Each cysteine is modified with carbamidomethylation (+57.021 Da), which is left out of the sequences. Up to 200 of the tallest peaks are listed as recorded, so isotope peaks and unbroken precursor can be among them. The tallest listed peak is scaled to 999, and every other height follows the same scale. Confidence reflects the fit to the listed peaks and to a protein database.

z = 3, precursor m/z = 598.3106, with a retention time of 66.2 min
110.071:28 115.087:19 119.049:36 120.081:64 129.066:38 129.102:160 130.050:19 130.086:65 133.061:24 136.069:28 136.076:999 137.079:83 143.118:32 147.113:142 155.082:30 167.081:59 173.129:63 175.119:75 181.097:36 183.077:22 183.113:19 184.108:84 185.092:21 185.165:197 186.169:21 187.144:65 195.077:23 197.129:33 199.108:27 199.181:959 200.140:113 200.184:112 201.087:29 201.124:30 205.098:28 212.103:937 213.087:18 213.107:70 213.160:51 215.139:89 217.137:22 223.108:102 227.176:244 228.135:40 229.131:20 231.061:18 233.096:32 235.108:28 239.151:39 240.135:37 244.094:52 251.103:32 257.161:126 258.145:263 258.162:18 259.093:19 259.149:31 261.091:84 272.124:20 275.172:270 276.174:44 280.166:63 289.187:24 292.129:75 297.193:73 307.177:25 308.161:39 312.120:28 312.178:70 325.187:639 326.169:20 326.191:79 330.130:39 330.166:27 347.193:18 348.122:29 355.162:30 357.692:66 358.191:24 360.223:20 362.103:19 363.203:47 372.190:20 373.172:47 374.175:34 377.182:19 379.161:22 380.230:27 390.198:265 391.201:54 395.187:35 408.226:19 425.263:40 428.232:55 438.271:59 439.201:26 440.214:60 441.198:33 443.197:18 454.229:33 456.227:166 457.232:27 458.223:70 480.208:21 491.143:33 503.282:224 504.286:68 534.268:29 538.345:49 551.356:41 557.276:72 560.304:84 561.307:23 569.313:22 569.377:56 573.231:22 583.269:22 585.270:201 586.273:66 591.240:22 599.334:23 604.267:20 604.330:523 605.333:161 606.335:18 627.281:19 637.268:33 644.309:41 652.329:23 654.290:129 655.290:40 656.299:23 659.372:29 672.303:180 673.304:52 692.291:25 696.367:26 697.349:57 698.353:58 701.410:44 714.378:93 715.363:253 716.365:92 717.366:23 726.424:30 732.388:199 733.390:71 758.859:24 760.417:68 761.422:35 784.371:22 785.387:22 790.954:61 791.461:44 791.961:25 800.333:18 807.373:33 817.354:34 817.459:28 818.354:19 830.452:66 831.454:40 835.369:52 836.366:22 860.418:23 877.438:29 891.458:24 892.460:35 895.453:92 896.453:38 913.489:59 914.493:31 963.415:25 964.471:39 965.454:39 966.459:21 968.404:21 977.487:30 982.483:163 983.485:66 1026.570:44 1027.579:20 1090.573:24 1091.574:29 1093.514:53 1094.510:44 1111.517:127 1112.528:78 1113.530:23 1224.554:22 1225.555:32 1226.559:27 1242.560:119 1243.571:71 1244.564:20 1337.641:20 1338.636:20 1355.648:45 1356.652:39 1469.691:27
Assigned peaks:
147.113  y1 +K
275.172  y2 +Q
390.198  y3 +D
503.282  y4 +L
604.330  y5 +T
732.388  y6 +Q
895.453  y7 +Y
982.483  y8 +S
1111.517  y9 +E
1242.560  y10 +M
1355.648  y11 +I
1469.691  y12 +N
227.176  b2 +LI
438.271  b4 +PN
551.356  b5 +I
129.102  y1-H2O
130.086  y1-NH3
257.161  y2-H2O
258.145  y2-NH3
372.190  y3-H2O
373.172  y3-NH3
714.378  y6-H2O
715.363  y6-NH3
357.692  y6-H2O^2
877.438  y7-H2O
964.471  y8-H2O
965.454  y8-NH3
1093.514  y9-H2O
1224.554  y10-H2O
1337.641  y11-H2O
199.181  a2
184.108  internal PN-CO
187.144  internal TL-CO
197.129  internal TL-H2O
200.140  internal NI-CO
212.103  internal PN
215.139  internal TL
223.108  internal SY-CO
228.135  internal NI
233.096  internal ME-CO
244.094  internal DQ
251.103  internal SY
261.091  internal ME
292.129  internal YQ
325.187  internal IPN
330.166  internal TLD
348.122  internal MES
374.175  internal IME
379.161  internal SYQ
456.227  internal PNIM
458.223  internal QTLD
480.208  internal SYQT
585.270  internal PNIME
672.303  internal PNIMES
136.076  immonium Y
137.079  immonium Y M+1
200.184  a2 M+1
213.107  internal PN M+1
258.162  y2-H2O M+1
259.149  y2-NH3 M+1
276.174  y2 M+1
326.191  internal IPN M+1
358.191  y6-H2O^2 M+1
391.201  y3 M+1
457.232  internal PNIM M+1
504.286  y4 M+1
586.273  internal PNIME M+1
605.333  y5 M+1
606.335  y5 M+2
673.304  internal PNIMES M+1
716.365  y6-NH3 M+1
717.366  y6-NH3 M+2
733.390  y6 M+1
896.453  y7 M+1
966.459  y8-NH3 M+1
983.485  y8 M+1
1094.510  y9-H2O M+1
1112.528  y9 M+1
1113.530  y9 M+2
1225.555  y10-H2O M+1
1226.559  y10-H2O M+2
1243.571  y10 M+1
1338.636  y11-H2O M+1
1356.652  y11 M+1
Proposed peptide: LIPNIMESYQTLDQK (confidence 99%)
Theoretical neutral mass: 1791.9077 Da
Precursor mass error: +1.3 ppm
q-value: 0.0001
Source protein: Cobyric acid synthase (cobQ, A0A857DH41)
Organism: Dehalobacter restrictus
Precursor neutral mass: 1791.910 Da
Stretches of unproven order: none
Further peaks fit a co-eluting peptide: EAEEAGLTVMTVAEAAAK (3+, m/z 597.63): b2 201.087, y3 289.187, b3 330.130, y4 360.223, y6 560.304, y7 659.372, y8 760.417, y9 891.458, y11 1091.574

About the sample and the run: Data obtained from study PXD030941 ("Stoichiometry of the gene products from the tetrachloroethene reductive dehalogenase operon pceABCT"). The material is from Dehalobacter restrictus. Digested with trypsin. The measurements used Orbitrap Exploris 480 as the mass spectrometer and HCD for fragmentation.